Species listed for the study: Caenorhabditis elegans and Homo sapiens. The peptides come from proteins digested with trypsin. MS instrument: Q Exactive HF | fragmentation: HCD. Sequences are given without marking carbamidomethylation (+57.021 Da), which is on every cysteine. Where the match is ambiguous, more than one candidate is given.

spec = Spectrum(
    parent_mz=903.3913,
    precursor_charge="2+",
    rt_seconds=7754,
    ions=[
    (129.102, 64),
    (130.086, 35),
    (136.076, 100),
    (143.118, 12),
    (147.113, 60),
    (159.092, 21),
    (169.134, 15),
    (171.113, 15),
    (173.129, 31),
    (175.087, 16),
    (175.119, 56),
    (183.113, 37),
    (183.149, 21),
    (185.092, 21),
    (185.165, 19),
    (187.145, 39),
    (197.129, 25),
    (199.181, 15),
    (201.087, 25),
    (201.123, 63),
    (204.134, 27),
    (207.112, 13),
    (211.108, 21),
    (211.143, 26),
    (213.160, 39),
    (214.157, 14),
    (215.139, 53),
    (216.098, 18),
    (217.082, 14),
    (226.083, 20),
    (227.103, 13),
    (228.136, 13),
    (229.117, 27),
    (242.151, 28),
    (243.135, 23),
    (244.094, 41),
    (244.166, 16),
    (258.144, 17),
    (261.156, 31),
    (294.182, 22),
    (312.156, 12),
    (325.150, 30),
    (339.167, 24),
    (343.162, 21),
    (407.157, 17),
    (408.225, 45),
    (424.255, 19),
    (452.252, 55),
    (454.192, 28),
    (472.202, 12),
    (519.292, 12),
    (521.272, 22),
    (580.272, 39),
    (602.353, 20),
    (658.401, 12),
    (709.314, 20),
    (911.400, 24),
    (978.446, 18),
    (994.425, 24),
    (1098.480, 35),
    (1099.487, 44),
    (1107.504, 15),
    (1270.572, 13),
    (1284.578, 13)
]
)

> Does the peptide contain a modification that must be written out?
Yes, namely oxidation on M7 and oxidation on W8.

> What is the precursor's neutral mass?
(m/z − 1.00728) × 2 = 1804.768 Da.

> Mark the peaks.
147.113  y1 +K
204.134  y2 +G
261.156  y3 +G
408.225  y4 +F
580.272  y6 +GD
709.314  y7 +E
911.400  y8 +W[+15.9949]
229.117  b2 +EV
343.162  b3 +N
472.202  b4 +E
129.102  y1-H2O
130.086  y1-NH3
994.425  y9-CH4SO
1107.504  y10-CH4SO
1270.572  y11-CH4SO
211.108  b2-H2O
325.150  b3-H2O
454.192  b4-H2O
201.123  a2
407.157  internal NEY
136.076  immonium Y
159.092  immonium W

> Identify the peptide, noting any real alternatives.
EVNEYLM[+15.9949]W[+15.9949]EGDFGGK
P(correct): 0.90

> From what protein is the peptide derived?
Probable elongation factor 1-gamma (eef-1G, P54412, Caenorhabditis elegans), residues 375 to 389.

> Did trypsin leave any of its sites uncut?
None present.

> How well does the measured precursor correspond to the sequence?
The m/z calculates to 903.3880, so the error is +3.7 ppm.

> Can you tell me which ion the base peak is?
m/z 136.076 = immonium Y; the immonium ion of tyrosine.